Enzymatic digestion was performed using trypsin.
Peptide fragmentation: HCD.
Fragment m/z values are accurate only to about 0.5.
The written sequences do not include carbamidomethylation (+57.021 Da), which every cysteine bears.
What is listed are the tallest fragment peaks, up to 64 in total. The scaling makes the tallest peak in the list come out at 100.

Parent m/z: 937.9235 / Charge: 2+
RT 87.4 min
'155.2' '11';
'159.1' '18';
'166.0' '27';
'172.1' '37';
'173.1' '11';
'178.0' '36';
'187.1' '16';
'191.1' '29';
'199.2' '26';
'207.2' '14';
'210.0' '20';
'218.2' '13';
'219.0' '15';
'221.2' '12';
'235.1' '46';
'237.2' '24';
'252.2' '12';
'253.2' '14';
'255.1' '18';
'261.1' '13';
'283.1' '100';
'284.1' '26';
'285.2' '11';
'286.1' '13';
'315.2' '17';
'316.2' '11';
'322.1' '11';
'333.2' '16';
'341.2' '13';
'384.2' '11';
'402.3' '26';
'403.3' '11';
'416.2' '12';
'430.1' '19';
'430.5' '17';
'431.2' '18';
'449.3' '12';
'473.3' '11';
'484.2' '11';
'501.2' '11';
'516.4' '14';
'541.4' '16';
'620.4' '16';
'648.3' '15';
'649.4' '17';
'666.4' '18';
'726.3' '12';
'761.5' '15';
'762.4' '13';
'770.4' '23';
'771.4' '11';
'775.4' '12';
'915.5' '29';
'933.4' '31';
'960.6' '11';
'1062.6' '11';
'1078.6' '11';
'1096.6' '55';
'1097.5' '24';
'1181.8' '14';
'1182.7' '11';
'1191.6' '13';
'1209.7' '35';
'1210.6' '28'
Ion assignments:
| m/z | ion |
|---|---|
| 166.0 | y1+ +F |
| 237.2 | y2+ +A |
| 384.2 | y3+ +F |
| 666.4 | y6+ +PGQ |
| 449.3 | b4+ |
| 770.4 | b7+ +PHS |
| 933.4 | b8+ +Y |
| 1096.6 | b9+ +Y |
| 1209.7 | b10+ +L |
| 648.3 | y6-H2O+ |
| 649.4 | y6-NH3+ |
| 761.5 | y7-H2O+ |
| 915.5 | b8-H2O+ |
| 1078.6 | b9-H2O+ |
| 1191.6 | b10-H2O+ |
| 771.4 | b7+ M+1 |
| 1097.5 | b9+ M+1 |
| 1210.6 | b10+ M+1 |
Suggested sequence: FGEDPHSYYLPGQFAF (prob. 99%)
PTMs: none; Formula: C91H115N19O25; Theoretical neutral mass: 1873.8312 Da; Error: +0.7 ppm; Matched intensity: 32%; Specificity: one end was not made by the enzyme